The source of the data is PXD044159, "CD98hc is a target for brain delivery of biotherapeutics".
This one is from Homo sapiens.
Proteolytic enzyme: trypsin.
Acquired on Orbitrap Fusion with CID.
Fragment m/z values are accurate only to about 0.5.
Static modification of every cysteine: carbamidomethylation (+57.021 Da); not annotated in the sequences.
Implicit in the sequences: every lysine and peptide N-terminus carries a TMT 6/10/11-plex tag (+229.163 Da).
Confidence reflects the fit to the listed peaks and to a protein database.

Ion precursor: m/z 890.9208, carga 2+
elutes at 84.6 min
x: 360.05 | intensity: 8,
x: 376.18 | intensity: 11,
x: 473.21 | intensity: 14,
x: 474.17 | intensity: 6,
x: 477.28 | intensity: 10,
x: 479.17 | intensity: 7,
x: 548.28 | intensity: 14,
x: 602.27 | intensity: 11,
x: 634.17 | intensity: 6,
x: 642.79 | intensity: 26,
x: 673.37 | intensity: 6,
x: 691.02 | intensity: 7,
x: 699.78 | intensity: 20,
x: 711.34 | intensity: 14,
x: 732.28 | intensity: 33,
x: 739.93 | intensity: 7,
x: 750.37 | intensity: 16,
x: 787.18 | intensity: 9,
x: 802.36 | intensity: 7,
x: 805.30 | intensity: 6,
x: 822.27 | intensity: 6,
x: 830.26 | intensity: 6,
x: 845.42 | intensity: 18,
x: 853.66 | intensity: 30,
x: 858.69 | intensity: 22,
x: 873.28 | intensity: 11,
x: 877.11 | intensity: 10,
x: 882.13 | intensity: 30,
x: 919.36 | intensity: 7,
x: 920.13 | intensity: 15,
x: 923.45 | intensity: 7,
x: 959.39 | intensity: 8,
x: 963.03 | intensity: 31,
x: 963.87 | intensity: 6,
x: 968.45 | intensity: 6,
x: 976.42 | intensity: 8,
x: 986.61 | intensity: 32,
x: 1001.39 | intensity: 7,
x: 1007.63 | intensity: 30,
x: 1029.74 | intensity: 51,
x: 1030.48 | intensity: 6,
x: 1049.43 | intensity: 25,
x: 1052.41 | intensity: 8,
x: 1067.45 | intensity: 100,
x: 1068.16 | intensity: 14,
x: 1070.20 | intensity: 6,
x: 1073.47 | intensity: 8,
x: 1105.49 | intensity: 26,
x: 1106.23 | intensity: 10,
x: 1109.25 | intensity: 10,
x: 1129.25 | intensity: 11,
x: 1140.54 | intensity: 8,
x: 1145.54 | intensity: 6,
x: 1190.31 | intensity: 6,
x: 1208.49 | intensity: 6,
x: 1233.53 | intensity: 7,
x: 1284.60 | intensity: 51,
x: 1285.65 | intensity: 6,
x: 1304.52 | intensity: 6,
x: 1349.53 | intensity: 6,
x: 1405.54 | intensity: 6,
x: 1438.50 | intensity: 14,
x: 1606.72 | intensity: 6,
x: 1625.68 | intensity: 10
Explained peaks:
- b4, 732.28
- prec-H2O++, 882.13
- y8, 1049.43
- b5, 845.42
- y11, 1438.50
- y6-H2O, 787.18
- b6-NH3, 959.39
- b6, 976.42
- b7-NH3, 1073.47
- y7-NH3, 919.36
- b8-NH3, 1233.53
- b9, 1349.53
- y5-H2O, 673.37
- b11, 1606.72
- y6, 805.30
Proposed peptide: LCNDLMNCVQER
Certainty: very high
Modifications: only the fixed ones; Elemental formula: C68[13C]4H122N21[15N]O24S3; Error: +0.1 ppm; Share of listed intensity explained: 20%; Bonds covered: 6 of 11; Source protein: Protein kinase C and casein kinase substrate in neurons protein 1 (PACSIN1, Q9BY11); Position in protein: 38-49; Measured neutral mass: 1779.827 Da; Residues the ladder does not order: C2-D4, N7-V9, Q10-E11